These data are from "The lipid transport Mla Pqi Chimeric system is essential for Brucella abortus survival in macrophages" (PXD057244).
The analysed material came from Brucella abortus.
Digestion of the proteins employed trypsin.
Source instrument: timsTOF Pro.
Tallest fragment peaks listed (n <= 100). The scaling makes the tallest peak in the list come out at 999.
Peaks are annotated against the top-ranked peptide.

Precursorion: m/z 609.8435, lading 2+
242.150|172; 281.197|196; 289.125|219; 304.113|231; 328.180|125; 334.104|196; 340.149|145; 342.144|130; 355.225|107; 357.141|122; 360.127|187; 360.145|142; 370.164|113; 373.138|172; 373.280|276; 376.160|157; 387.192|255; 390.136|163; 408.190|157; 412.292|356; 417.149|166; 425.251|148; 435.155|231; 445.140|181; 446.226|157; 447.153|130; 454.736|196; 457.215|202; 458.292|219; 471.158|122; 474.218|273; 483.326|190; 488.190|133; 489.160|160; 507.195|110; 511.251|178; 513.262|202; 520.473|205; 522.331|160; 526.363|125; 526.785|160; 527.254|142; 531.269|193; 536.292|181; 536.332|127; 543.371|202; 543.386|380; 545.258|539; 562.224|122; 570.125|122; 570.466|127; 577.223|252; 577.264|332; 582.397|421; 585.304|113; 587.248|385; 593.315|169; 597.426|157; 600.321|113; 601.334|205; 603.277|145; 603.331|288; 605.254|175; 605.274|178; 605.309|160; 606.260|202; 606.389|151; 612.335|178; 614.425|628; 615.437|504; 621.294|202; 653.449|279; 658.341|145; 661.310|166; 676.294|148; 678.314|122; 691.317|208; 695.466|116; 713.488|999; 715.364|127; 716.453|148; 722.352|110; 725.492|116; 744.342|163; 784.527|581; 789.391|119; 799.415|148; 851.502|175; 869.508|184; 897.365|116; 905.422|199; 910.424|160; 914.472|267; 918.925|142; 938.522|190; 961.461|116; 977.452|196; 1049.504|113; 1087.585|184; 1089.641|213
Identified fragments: {"373.280": "y3 +KLI", "543.386": "y5 +LG", "614.425": "y6 +A", "713.488": "y7 +V", "784.527": "y8 +A", "334.104": "b3 +MSD", "435.155": "b4 +T", "605.254": "b6 +AV", "676.294": "b7 +A", "789.391": "b8 +L", "1087.585": "b11 +GKL", "412.292": "y4-H2O", "526.363": "y5-NH3", "417.149": "b4-H2O", "587.248": "b6-H2O", "577.264": "a6", "601.334": "precursor-NH3²⁺", "242.150": "int AVA", "304.113": "int SDT"}
Putative IDs:
1. MSDTAVALGKLI: 0.99
Formula: C53H95N13O17S; Calculated monoisotopic mass: 1217.6690 Da; Cleavages seen: 8 of 11; Source protein: Glyceraldehyde-3-phosphate dehydrogenase (gap, Q57BF2); Observed mass: 1217.672 Da; Residues the ladder does not order: M1-D3, K10-L11